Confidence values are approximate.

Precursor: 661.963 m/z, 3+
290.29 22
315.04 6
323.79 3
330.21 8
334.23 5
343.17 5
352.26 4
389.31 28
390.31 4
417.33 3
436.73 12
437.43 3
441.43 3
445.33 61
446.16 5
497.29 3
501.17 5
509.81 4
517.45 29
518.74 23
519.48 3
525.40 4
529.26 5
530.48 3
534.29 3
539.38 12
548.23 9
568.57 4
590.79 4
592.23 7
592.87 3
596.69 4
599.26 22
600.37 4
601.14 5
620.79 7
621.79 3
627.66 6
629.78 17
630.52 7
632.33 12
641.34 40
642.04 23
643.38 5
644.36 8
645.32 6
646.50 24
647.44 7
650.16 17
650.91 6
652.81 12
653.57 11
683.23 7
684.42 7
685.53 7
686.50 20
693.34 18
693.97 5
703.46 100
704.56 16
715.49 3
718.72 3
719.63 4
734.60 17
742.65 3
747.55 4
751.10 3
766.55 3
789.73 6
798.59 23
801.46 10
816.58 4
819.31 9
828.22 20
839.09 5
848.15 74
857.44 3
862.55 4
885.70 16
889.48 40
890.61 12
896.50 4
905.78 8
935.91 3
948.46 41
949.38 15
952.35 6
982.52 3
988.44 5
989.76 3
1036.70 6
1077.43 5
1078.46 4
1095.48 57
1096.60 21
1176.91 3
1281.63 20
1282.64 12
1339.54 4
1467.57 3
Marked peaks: 290.29 y2 +DR, 389.31 y3 +V, 517.45 y4 +Q, 646.50 y5 +E, 703.46 y6 +G, 889.48 y7 +W, 445.33 y7^2, 1036.70 y8 +F, 518.74 y8^2, 650.16 y10^2 +DF, 693.34 y11^2 +S, 751.10 y12^2 +D, 828.22 y14^2 +PG, 885.70 y15^2 +D, 330.21 b3 +ITD, 599.26 b6 +PGD, 686.50 b7 +S, 801.46 b8 +D, 948.46 b9 +F, 1095.48 b10 +F, 548.23 b10^2, 1281.63 b11 +W, 641.34 b11^2, 1467.57 b13 +GE, 734.60 b13^2, 798.59 b14^2 +Q, 848.15 b15^2 +V, 905.78 b16^2 +D, 539.38 b10-18^2, 632.33 b11-18^2, 390.31 y3+i, 600.37 b6+i, 647.44 y5+i, 704.56 y6+i, 890.61 y7+i, 949.38 b9+i, 1096.60 b10+i, 1282.64 b11+i
Proposed sequence: ITDPGDSDFFWGEQVDR
Match confidence: secure
Calculated monoisotopic mass: 1982.8646 Da
Observed mass: 1982.867 Da
Residues the ladder does not order: I1-T2, P4-G5

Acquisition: The study examines how the marine verrucomicrobium Lentimonas sp. CC4 degrades complex sulfated fucans from brown algae using a large plasmid carrying many glycoside hydrolases and sulfatases. Proteomes were compared across cultures grown in minimal medium on different carbon sources (iota-carrageenan, galactose, fucose, and sulfated fucans from two algae), in triplicate. The sample: organism: Lentimonas sp; material: cells; extract: soluble proteins, in-gel tryptic digest. The protease here was trypsin. For these measurements the instrument was LTQ Orbitrap and fragmentation was done by CID. MS2 resolution: low (0.5 m/z tolerance).